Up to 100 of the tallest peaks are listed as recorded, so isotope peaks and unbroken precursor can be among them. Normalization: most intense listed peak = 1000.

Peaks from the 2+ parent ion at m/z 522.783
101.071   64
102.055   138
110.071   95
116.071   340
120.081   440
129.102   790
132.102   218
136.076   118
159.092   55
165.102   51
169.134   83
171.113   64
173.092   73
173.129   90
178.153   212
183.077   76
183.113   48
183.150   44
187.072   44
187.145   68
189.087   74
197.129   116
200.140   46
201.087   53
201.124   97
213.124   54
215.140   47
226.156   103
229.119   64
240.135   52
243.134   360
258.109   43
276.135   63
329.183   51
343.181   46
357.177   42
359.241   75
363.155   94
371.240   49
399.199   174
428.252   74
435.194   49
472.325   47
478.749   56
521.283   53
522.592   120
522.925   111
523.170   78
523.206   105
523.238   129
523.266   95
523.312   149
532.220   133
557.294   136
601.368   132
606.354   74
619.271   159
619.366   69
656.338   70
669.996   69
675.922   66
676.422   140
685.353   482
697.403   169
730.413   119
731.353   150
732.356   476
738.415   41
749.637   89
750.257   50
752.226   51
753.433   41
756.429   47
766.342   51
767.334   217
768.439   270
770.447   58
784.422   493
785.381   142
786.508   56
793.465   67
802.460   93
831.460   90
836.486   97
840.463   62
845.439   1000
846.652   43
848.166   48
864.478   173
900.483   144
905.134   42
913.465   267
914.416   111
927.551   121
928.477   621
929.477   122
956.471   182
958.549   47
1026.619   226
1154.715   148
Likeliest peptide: KAEVEQVEL - 99%
Theoretical neutral mass: 1043.5499 Da | Share of listed intensity explained: 18% | Bond coverage: 7 of 8 | Observed mass: 1043.551 Da
Peak labels:
101.071  imm Q
102.055  imm E
132.102  y(1)
183.113  b(2)-NH3
200.140  b(2)
243.134  y(2)-H2O
329.183  b(3)
343.181  b(6)²⁺
357.177  int VEQ
428.252  b(4)
557.294  b(5)
685.353  b(6)
756.429  a(7)
784.422  b(7)
913.465  b(8)

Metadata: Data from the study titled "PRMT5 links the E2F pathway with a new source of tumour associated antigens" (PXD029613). Sample organism: Homo sapiens. Immunopeptidomics of HLA class I peptides from HCT116 colon cancer cells treated with the PRMT5 inhibitor T1-44 or DMSO vehicle. The aim is to find retained-intron-derived peptides presented on MHC class I after PRMT5 inhibition. Conditions of this sample: strain: HCT116; material: colon cancer cells. These are peptides measured without any protease digest. What were the spectra measured on? Orbitrap Fusion Lumos.